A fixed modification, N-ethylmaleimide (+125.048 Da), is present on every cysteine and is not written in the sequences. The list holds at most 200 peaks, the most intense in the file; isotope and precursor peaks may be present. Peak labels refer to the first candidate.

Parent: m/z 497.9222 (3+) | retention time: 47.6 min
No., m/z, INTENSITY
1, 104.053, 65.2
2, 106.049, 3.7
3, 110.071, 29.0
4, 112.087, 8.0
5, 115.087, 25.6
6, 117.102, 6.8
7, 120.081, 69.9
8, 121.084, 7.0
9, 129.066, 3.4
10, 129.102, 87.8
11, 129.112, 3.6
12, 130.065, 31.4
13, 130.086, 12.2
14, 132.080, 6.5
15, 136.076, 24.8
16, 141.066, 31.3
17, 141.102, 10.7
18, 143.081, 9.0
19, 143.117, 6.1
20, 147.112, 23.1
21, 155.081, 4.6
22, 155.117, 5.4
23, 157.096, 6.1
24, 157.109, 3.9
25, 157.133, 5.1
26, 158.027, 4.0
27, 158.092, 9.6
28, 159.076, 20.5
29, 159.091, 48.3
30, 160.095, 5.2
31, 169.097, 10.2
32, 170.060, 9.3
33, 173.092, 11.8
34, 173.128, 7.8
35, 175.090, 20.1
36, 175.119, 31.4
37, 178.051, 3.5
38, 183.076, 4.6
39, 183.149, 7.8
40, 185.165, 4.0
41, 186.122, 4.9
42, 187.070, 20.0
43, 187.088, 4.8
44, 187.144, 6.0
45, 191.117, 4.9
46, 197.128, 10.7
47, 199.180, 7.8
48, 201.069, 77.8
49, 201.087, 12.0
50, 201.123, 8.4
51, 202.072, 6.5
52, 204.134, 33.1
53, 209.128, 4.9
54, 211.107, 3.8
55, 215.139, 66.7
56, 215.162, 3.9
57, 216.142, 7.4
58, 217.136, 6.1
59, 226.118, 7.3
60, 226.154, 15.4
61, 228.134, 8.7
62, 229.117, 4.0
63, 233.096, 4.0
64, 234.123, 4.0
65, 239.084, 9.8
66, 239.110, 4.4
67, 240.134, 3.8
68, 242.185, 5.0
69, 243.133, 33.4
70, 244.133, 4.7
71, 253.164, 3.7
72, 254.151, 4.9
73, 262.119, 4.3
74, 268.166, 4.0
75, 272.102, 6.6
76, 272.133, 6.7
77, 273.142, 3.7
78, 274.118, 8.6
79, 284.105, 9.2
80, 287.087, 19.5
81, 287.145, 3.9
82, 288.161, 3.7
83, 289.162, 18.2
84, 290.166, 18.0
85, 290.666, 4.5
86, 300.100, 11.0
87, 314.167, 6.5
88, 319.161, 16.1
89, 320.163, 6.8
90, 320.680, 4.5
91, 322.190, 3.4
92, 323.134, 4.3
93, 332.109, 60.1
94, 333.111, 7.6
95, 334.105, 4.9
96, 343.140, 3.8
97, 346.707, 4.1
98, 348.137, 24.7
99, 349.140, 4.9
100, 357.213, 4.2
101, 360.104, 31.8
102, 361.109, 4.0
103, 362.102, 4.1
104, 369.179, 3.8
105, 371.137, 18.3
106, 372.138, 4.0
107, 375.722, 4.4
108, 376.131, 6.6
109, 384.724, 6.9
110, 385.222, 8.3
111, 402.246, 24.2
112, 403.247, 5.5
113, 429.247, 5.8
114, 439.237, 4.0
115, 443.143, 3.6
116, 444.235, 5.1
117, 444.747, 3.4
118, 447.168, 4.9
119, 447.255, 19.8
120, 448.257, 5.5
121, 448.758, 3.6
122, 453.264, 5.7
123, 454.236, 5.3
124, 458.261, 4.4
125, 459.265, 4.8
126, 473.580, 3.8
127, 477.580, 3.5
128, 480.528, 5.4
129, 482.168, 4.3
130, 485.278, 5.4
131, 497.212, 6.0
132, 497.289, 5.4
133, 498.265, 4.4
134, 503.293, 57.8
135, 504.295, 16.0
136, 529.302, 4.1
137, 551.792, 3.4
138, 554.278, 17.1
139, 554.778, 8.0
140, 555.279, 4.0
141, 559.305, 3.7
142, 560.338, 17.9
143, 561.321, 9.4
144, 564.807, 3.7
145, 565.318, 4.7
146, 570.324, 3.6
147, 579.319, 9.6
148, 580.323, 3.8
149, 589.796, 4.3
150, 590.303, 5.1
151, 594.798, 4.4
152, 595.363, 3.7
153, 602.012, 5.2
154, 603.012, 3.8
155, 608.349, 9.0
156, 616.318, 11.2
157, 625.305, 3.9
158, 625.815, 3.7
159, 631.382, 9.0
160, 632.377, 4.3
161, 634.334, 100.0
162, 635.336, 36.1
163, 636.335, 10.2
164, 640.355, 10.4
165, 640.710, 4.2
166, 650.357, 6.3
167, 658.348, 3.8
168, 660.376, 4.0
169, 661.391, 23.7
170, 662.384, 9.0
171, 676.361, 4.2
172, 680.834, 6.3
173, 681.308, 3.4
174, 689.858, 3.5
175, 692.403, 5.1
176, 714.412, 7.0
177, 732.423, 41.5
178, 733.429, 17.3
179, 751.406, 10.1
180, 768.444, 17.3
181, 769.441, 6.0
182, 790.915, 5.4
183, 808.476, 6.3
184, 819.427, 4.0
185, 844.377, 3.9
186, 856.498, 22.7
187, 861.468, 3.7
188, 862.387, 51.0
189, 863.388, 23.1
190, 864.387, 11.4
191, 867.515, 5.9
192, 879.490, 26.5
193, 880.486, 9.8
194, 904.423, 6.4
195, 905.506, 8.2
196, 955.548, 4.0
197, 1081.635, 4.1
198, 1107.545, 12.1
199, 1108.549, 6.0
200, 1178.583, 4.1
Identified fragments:
- 120.081: Imm-F
- 121.084: Imm-F isotope
- 129.102: y1-H2O
- 130.086: y1-NH3
- 147.112: y1
- 186.122: y2-H2O
- 204.134: y2
- 215.139: a2
- 216.142: a2 isotope
- 243.133: b2
- 314.167: b3
- 319.161: y3
- 320.163: FAT internal
- 322.190: y6-H2O^2+
- 357.213: IKD internal
- 371.137: AAC internal
- 372.138: AAC internal isotope
- 429.247: y4-H2O
- 447.168: ACF internal
- 447.255: y4
- 448.257: y4 isotope
- 458.261: TIKD internal
- 554.278: y9^2+
- 554.778: y9^2+ isotope
- 555.279: y9^2+ 2nd isotope
- 560.338: y5
- 589.796: y10^2+
- 661.391: y6
- 680.834: y12-H2O^2+
- 714.412: y7-H2O
- 732.423: y7
- 733.429: y7 isotope
- 879.490: y8
- 880.486: y8 isotope
- 1107.545: y9
- 1108.549: y9 isotope
- 1178.583: y10
Sequence: IEAACFATIKDGK
How sure: confident
Molecular formula: C66H106N16O21S
Theoretical neutral mass: 1490.7439 Da
Share of listed intensity explained: 27%
Bond coverage: 11 of 12
Organism: Rattus norvegicus
Neutral mass: 1490.745 Da

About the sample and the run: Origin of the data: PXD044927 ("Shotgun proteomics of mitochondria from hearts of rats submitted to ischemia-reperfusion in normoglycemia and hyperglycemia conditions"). Organism of origin: Rattus norvegicus. Experimental condition: material: cardiac mitochondria; treatment: ex vivo ischemia-reperfusion; medium: hyperglycemic Krebs-Henseleit buffer. The protein sample was treated with trypsin for digestion. Instrument used: Q Exactive HF.